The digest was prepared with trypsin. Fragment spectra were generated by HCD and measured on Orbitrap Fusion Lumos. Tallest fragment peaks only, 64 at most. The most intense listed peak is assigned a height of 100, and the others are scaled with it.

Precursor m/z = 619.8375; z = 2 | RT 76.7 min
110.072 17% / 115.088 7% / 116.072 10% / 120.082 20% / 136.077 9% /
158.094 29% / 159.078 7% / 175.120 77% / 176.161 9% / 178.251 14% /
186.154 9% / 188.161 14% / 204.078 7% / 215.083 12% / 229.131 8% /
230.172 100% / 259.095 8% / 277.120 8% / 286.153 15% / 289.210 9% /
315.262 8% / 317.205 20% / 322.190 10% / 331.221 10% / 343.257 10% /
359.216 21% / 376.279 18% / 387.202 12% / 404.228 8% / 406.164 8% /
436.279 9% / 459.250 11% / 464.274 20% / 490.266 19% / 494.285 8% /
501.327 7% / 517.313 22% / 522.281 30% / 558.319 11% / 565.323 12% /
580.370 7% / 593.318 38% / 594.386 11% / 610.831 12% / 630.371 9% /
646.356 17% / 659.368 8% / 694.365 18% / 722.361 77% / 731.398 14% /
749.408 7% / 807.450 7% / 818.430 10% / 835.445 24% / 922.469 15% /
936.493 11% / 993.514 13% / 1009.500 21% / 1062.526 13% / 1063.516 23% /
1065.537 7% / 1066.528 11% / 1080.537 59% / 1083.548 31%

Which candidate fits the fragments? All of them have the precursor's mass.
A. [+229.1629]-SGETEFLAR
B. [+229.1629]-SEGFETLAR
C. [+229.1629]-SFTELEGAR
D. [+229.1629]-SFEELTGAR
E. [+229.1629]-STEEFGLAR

(D)
Series b and y, matched ions: 4 for A, 4 for B, 9 for C, 12 for D and 4 for E.

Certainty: very high
Fragment assignments:
whole tag 230.172
b4 722.361
y1 175.120
b3 593.318
y1-NH3 158.094
b5 835.445
y5 517.313
Imm-F 120.082
b2 464.274
b1 317.205
a4 694.365
y6 646.356
y3-NH3 286.153
y8 922.469
b7 993.514
y4-NH3 387.202
precursor-H2O 2+ 610.831
a3 565.323
b6 936.493
a1 289.210
a2 436.279
y2-NH3 229.131
internal-FE 277.120
internal-FEE 406.164
internal-EE 259.095
y4 404.228
a5 807.450
internal-TG 159.078